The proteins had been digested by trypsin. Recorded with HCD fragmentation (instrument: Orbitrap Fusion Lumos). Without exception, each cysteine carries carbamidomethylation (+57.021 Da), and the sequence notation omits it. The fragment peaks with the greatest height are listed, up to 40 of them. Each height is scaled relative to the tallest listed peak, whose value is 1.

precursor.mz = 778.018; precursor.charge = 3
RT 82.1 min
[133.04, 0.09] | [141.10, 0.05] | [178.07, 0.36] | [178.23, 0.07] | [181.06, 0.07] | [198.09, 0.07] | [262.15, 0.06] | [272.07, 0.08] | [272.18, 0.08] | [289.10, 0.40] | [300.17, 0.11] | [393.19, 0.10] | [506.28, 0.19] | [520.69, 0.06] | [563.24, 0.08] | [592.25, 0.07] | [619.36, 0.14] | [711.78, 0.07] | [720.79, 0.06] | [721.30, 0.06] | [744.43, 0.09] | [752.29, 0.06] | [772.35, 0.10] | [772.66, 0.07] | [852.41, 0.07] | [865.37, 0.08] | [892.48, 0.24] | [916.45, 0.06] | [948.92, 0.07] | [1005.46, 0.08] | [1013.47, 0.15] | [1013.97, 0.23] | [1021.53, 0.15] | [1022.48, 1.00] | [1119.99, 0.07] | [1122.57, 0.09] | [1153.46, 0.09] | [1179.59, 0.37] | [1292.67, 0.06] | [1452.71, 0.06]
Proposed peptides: {"CQPNEHNCLGTELCILMSR": "confident, 99%"}
Calculated mass: 2331.0228 Da | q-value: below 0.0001 | Residues the ladder does not order: C1-Q2, P3-E5, H6-N7, L13-C14, S18-R19
Annotation: 1022.48 is y17++, 289.10 is b2, 1179.59 is y10, 892.48 is y7, 1013.97 is y17-NH3++, 506.28 is y4, 1013.47 is y17-H2O++, 1021.53 is y8, 619.36 is y5, 393.19 is y3, 772.35 is precursor-NH3+++, 133.04 is a1, 1153.46 is b9, 1122.57 is y9, 272.07 is b2-NH3, 592.25 is int(PNEHN), 711.78 is b12-H2O++, 852.41 is y14++, 1452.71 is y12, 720.79 is b12++, 262.15 is y2, 752.29 is int(PNEHNC), 1292.67 is y11, 520.69 is b8++